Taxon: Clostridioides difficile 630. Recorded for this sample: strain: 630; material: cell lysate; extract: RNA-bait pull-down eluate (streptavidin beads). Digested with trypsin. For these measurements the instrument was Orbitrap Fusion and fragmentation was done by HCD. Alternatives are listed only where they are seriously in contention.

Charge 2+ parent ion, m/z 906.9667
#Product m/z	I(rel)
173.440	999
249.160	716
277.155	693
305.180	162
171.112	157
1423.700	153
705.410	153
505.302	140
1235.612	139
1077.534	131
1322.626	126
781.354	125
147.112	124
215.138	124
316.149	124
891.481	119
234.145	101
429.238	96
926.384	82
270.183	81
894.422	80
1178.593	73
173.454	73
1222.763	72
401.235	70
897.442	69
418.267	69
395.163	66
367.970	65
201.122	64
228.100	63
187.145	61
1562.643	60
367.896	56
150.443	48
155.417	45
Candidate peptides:
#1 LYITSGTGEADSLSIASK | high
Intensity explained: 60%
Cleavages seen: 13 of 17
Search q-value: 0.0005
Source protein: Cell surface protein cwp19 (cwp19, Q183K2)
Species: Clostridioides difficile
Precursor neutral mass: 1811.919 Da
Residues the ladder does not order: L1-Y2, G8-E9, A10-D11, S12-L13
Annotation:
m/z 147.112: y1
m/z 234.145: y2
m/z 305.180: y3
m/z 418.267: y4
m/z 505.302: y5
m/z 705.410: y7
m/z 891.481: y9
m/z 1077.534: y11
m/z 1178.593: y12
m/z 1235.612: y13
m/z 1322.626: y14
m/z 1423.700: y15
m/z 277.155: b2
m/z 401.235: y4-17
m/z 249.160: a2
m/z 187.145: int IT-28
m/z 201.122: int SL
m/z 215.138: int IT
m/z 316.149: int DSL